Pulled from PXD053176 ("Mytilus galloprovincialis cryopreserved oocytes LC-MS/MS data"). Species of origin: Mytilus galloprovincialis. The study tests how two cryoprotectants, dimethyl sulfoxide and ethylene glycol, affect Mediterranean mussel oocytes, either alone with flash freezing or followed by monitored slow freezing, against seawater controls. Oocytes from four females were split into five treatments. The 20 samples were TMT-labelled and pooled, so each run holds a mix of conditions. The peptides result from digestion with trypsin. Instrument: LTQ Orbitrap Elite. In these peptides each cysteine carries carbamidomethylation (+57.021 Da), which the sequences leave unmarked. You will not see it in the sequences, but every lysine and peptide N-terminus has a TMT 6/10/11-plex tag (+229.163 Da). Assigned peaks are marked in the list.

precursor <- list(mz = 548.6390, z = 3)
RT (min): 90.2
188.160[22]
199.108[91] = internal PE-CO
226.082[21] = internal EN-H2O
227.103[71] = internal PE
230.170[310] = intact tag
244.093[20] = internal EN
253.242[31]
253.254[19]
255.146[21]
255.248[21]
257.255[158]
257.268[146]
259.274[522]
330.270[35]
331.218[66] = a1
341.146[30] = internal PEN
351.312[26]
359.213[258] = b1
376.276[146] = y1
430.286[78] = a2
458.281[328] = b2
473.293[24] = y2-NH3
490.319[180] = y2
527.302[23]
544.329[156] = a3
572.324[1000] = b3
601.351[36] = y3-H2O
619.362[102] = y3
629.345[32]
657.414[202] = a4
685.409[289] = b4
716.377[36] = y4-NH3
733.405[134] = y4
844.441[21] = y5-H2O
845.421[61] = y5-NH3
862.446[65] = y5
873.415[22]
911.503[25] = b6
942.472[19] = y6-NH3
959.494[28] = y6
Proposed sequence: EVNLPENENK, confident
Mods: only the fixed ones
Explained intensity: 78%
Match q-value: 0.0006
Measured neutral mass: 1642.895 Da
Order not shown by the fragments: none